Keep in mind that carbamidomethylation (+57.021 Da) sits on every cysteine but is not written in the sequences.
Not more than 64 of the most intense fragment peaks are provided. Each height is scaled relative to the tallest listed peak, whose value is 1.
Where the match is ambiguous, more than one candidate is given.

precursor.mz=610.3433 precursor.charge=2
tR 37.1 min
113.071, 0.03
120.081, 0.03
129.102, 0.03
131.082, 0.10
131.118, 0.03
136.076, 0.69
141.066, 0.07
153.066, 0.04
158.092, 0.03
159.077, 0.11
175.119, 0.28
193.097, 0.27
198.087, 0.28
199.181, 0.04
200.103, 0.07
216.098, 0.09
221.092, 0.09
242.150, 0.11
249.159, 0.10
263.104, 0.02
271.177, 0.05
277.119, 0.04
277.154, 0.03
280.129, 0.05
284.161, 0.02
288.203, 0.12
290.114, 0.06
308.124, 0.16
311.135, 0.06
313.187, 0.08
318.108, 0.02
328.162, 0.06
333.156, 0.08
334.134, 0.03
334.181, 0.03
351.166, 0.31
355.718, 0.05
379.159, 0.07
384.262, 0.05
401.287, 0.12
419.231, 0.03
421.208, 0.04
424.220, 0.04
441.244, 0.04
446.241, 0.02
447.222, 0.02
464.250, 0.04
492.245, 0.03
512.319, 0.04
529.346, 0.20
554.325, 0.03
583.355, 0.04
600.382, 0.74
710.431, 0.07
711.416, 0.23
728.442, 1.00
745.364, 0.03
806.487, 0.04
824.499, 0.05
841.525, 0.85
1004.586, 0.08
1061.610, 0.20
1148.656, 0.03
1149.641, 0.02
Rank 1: ASGYLQAQLLR - high, 99%
Molecular formula: C54H90N16O16; Intensity explained: 88%
Marked peaks: a2 = 131.082 | imm Y = 136.076 | b2-H2O = 141.066 | y1-NH3 = 158.092 | b2 = 159.077 | y1 = 175.119 | int GY-CO = 193.097 | b3-H2O = 198.087 | int QA = 200.103 | b3 = 216.098 | int GY = 221.092 | int LQ = 242.150 | int YL-CO = 249.159 | y2-NH3 = 271.177 | int YL = 277.154 | y2 = 288.203 | int SGY-H2O = 290.114 | int SGY = 308.124 | int LQA = 313.187 | int QAQ = 328.162 | a4 = 351.166 | b4 = 379.159 | y3-NH3 = 384.262 | y3 = 401.287 | int SGYL = 421.208 | int LQAQ = 441.244 | a5 = 464.250 | b5 = 492.245 | y4-NH3 = 512.319 | y4 = 529.346 | y5-NH3 = 583.355 | y5 = 600.382 | y6-NH3 = 711.416 | y6 = 728.442 | y7-NH3 = 824.499 | y7 = 841.525 | y8 = 1004.586 | y9 = 1061.610

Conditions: Ion dissociation was performed by HCD. Material: synthetic peptides.